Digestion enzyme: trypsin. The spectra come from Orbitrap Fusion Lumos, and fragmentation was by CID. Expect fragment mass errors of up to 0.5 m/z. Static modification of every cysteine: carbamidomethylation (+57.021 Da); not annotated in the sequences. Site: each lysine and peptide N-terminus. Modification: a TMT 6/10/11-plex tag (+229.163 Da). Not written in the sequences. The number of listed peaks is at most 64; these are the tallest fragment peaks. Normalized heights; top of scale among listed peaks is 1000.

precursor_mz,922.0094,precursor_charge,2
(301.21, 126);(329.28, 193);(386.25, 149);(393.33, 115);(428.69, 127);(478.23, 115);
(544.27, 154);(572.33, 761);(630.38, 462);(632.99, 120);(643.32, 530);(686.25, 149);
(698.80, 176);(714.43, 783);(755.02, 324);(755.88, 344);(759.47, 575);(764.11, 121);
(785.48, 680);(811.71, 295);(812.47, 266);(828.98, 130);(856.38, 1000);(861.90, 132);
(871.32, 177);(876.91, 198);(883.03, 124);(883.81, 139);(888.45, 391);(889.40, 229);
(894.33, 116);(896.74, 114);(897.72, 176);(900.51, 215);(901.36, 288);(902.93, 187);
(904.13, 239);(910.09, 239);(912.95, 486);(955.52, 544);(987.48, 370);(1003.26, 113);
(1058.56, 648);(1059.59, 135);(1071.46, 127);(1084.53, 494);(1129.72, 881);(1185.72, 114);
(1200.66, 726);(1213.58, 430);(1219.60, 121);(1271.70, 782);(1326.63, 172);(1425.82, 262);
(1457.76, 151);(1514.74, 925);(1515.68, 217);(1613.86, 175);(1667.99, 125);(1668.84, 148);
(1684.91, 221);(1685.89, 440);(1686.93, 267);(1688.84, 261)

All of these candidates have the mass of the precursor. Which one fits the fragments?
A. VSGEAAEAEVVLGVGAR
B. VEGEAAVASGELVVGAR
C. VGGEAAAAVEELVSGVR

(C)
Tally of matched b and y ions: 8 for A, 3 for B and 23 for C.

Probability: 0.99
Labelled peaks: {"a1": 301.21, "b1": 329.28, "b2": 386.25, "a4": 544.27, "b4": 572.33, "y6": 630.38, "b5": 643.32, "b6": 714.43, "y7": 759.47, "b7": 785.48, "b8": 856.38, "y8": 888.45, "y8 13C": 889.40, "prec-H2O 2+": 912.95, "b9": 955.52, "y9": 987.48, "y10": 1058.56, "y10 13C": 1059.59, "b10": 1084.53, "y11": 1129.72, "y12": 1200.66, "b11": 1213.58, "y13": 1271.70, "b12": 1326.63, "b13": 1425.82, "y15": 1457.76, "y16": 1514.74, "y16 13C": 1515.68, "b16": 1668.84}